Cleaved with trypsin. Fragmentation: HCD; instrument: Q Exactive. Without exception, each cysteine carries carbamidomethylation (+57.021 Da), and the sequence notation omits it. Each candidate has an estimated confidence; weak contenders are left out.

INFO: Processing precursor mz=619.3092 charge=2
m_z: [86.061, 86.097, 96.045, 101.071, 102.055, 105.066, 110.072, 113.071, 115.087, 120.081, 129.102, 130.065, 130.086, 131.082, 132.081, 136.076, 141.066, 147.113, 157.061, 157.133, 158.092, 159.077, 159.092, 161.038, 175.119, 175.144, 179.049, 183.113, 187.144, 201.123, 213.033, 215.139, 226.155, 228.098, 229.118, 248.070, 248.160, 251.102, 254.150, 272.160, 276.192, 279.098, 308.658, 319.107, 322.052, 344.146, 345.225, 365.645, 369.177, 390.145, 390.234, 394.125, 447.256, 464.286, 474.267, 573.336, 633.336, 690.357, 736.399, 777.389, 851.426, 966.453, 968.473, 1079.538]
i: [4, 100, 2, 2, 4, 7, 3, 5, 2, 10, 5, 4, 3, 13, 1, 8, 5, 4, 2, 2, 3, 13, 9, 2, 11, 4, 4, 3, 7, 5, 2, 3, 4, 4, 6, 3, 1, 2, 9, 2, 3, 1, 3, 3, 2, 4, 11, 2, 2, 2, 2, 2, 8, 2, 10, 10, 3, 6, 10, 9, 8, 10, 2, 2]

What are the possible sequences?
GTLDDYVEGLR
Estimated confidence: 0.99
Runners-up: none

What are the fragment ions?
immonium L/I 86.097; immonium E 102.055; a2 131.082; immonium Y 136.076; b2-18 141.066; y1-17 158.092; b2 159.077; y1 175.119; internal TL-28 187.144; internal LD-28 201.123; internal TL 215.139; internal LD 229.118; internal DY-28 251.102; b3-18 254.150; b3 272.160; internal DY 279.098; internal LDD 344.146; y3 345.225; b4-18 369.177; internal DDY 394.125; y4 474.267; y5 573.336; y6 736.399; y7 851.426; y8 966.453; y9 1079.538

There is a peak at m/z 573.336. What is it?
It is y5 at m/z 573.336: the last 5 residues (VEGLR), charge 1+.

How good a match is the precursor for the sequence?
The calculated m/z comes out at 619.3066, for an error of +4.2 ppm.

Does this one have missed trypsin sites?
It has none.